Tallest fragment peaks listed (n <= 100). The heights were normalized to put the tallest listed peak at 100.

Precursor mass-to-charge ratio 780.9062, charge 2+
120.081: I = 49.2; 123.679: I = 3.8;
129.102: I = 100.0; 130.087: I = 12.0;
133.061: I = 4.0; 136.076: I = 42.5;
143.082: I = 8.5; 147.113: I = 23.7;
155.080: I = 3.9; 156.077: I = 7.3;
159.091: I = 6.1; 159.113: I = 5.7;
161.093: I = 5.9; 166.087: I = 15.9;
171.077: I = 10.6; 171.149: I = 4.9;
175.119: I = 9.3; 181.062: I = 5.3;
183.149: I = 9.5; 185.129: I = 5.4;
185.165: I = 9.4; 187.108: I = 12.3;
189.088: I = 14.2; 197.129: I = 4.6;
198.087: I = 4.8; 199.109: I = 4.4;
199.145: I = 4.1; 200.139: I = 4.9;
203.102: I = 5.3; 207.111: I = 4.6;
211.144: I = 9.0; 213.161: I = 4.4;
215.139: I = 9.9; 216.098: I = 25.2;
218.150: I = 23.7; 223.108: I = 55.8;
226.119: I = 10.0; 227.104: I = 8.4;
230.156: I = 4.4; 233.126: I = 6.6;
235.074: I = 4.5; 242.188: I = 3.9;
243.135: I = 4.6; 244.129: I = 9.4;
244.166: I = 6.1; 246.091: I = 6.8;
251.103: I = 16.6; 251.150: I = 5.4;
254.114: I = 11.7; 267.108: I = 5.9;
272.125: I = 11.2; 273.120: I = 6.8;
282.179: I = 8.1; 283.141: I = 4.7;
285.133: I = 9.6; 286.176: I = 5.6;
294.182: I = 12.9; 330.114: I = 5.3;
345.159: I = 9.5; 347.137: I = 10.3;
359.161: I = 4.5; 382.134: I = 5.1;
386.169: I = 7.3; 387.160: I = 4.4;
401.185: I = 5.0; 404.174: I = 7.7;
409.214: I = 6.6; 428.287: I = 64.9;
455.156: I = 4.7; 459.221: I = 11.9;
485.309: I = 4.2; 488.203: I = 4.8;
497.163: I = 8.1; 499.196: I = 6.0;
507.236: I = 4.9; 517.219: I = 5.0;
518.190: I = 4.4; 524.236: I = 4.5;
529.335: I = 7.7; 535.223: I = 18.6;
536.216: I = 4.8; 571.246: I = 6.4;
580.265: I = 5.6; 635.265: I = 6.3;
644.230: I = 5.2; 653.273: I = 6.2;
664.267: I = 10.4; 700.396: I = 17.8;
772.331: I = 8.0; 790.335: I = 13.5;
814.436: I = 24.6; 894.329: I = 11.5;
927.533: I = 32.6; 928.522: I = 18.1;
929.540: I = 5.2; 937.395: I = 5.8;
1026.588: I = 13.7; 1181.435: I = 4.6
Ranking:
#1 STTNMVLNGNTPIAK 99%
Formula: C65H113N19O23S
Intensity explained: 39%
Bonds covered: 10 of 14
Precursor neutral mass: 1559.798 Da
Assignments: 147.113 [y1], 218.150 [y2], 428.287 [y4], 529.335 [y5], 700.396 [y7], 814.436 [y8], 927.533 [y9], 1026.588 [y10], 189.088 [b2], 404.174 [b4], 535.223 [b5], 129.102 [y1-H2O], 130.087 [y1-NH3], 200.139 [y2-H2O], 171.077 [b2-H2O], 272.125 [b3-H2O], 386.169 [b4-H2O], 518.190 [b5-NH3], 161.093 [a2], 273.120 [GNT internal], 345.159 [NMV internal], 347.137 [TNM internal], 387.160 [NGNT internal]

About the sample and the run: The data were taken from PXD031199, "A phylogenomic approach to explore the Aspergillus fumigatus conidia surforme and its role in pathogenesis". Sample conditions: material: conidial surface peptides (trypsin shaving); medium: potato dextrose agar. The digestion used trypsin. Spectra from Q Exactive HF.